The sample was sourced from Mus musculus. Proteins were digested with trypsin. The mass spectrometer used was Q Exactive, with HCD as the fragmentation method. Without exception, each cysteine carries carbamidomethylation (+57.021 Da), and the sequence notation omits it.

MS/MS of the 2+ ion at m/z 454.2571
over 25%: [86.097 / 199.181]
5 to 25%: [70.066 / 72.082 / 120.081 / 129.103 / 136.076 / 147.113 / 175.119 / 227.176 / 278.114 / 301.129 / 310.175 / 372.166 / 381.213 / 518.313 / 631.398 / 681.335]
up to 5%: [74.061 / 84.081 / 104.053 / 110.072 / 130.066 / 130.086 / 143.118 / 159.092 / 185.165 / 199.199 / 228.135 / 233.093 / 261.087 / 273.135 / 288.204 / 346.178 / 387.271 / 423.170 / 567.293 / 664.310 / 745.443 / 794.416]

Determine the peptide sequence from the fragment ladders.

The neutral mass is 906.500 Da for the 2+ precursor at m/z 454.2571.

For the y series, read from the C-terminus and start from water plus a proton (19.018):
y1 147.113: +128.095 = K
y2 310.175: +163.062 = Y
y3 381.213: +71.038 = A
y4 567.293: +186.080 = W
y5 681.335: +114.042 = N
y6 794.416: +113.081 = L/I
End of the y ladder to MH+: 113.09 = L/I

The sequence assigned to this spectrum is LLNWAYK, and its computed mass is 906.496 Da. The masses do not tell L from I, so that choice is not read from the ladders.

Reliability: very strong, 99%
Peaks accounted for: 147.113 = y1; 310.175 = y2; 381.213 = y3; 567.293 = y4; 681.335 = y5; 794.416 = y6; 227.176 = b2; 129.103 = y1-H2O; 130.086 = y1-NH3; 664.310 = y5-NH3; 199.181 = a2; 228.135 = int(LN); 273.135 = int(NW-CO); 301.129 = int(NW); 372.166 = int(NWA); 84.081 = immonium K-NH3; 86.097 = immonium L/I; 136.076 = immonium Y; 159.092 = immonium W